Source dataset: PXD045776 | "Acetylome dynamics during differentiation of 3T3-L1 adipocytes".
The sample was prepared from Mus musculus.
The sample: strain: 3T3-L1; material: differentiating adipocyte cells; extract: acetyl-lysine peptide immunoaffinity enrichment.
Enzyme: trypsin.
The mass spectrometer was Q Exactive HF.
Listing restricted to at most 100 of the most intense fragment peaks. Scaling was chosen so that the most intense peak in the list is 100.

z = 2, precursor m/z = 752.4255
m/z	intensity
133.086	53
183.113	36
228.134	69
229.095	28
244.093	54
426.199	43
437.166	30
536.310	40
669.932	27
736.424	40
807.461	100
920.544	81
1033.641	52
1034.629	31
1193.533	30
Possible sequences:
1. LNNELLAK(lac)FLEK (75%)
Precursor neutral mass: 1502.836 Da
Peak labels: 228.134 (b2); 229.095 (internal NN); 244.093 (internal NE); 536.310 (y4); 736.424 (y5); 807.461 (y6); 920.544 (y7)